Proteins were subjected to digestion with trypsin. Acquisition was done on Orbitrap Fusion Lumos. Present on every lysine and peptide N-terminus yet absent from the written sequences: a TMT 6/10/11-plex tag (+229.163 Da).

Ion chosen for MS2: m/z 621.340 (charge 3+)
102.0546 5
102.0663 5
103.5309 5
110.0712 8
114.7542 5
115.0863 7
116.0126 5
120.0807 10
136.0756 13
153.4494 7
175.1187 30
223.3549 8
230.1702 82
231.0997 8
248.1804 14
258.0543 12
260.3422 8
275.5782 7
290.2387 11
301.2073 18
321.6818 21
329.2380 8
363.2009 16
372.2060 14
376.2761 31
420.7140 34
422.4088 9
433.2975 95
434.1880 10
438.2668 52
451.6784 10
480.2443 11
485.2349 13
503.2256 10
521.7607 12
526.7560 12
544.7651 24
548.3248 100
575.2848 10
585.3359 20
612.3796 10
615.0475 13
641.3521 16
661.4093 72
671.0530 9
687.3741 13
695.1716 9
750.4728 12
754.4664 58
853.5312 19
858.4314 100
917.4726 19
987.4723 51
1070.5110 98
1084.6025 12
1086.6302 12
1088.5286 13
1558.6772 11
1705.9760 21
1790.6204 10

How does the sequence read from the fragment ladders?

Precursor: m/z 621.340; charge: 3+; neutral mass: 1860.998 Da.

Reading the y ions from the C-terminus, with water plus a proton (19.018) as the start:
y1 376.2761: +357.2583 = K(+229.16)
y2 433.2975: +57.0214 = G
y3 548.3248: +115.0273 = D
y4 661.4093: +113.0845 = L/I
Delta mass, final y ion to intact peptide (MH+): 1200.60 = an unread stretch

Here is the b series, read from the N-terminus and starting from a proton (1.007):
b1 301.2073: +300.2000 = A with the terminal +229.16
b2 438.2668: +137.0595 = H
b3 585.3359: +147.0691 = F
b(n) 858.4314: +273.0955 = maybe S + W; order not shown
b(n) 987.4723: +129.0409 = E
b(n) 1088.5286: +101.0563 = T

Between the cleavages of b 1088.5286 and y 661.4093, by the precursor mass: 113.07 = L/I

Partial sequence: AHF<273.0955>ETLLDGK. Leu and Ile weigh the same, so both are written L.

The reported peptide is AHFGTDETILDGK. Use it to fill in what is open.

- GTD: calculated 273.096, observed 273.0955
Whole peptide: calculated 1860.999 Da, measured 1860.998.

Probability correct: 99%
Fragment assignments: {"Imm-E": 102.0546, "Imm-H": 110.0712, "Imm-F": 120.0807, "tag ion": 230.1702, "internal ET": 231.0997, "b1": 301.2073, "b4^2": 321.6818, "b5-H2O^2": 363.2009, "b5^2": 372.2060, "y1": 376.2761, "b6-H2O^2": 420.7140, "y2": 433.2975, "b2": 438.2668, "b7-H2O^2": 485.2349, "b8^2": 544.7651, "y3": 548.3248, "b3": 585.3359, "y4": 661.4093, "b6": 858.4314, "b7": 987.4723, "b8-H2O": 1070.5110, "b8": 1088.5286}